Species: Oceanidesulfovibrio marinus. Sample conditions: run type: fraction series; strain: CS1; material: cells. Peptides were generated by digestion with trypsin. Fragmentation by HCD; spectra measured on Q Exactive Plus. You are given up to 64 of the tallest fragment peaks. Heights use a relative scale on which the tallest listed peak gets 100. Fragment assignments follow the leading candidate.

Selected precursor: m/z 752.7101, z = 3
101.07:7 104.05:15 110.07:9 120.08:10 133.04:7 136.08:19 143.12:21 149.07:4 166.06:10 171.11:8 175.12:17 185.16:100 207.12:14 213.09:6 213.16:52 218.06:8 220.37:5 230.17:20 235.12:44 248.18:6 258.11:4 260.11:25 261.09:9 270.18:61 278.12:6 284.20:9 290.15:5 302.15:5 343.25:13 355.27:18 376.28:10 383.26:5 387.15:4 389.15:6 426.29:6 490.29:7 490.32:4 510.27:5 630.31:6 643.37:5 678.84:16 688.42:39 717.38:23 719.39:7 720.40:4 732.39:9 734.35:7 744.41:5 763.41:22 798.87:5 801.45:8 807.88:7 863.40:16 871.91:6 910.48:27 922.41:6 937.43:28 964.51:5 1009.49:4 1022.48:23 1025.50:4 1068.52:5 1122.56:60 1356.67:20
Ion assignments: [(175.12, "y1"), (510.27, "y4"), (763.41, "y7"), (910.48, "y8"), (1025.50, "y9"), (1122.56, "y10"), (630.31, "y11++"), (1356.67, "y12"), (678.84, "y12++"), (807.88, "y14++"), (871.91, "y15++"), (937.43, "y16++"), (1022.48, "y18++"), (213.16, "b2"), (270.18, "b3"), (383.26, "b4"), (734.35, "y13-H2O++"), (798.87, "y14-H2O++"), (863.40, "y15-NH3++"), (185.16, "a2"), (355.27, "a4"), (143.12, "int(LG-CO)"), (171.11, "int(LG)"), (207.12, "int(PH-CO)"), (213.09, "int(PD)"), (235.12, "int(PH)"), (258.11, "int(QE)"), (260.11, "int(MQ)"), (284.20, "int(LGI)"), (302.15, "int(GIM)"), (387.15, "int(QEE)"), (389.15, "int(MQE)"), (101.07, "Q immonium"), (104.05, "M immonium"), (110.07, "H immonium"), (120.08, "F immonium")]
Shortlist:
#1 VLGIMQEEPHPDFPGVSTFR, probability 99%
Modified residues: none
Bond coverage: 13 of 19
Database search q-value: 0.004
Protein match: Tripartite tricarboxylate transporter substrate binding protein (DQK91_02585, A0A6P1ZQS4)
Location: 217-236
Protein's organism: Oceanidesulfovibrio marinus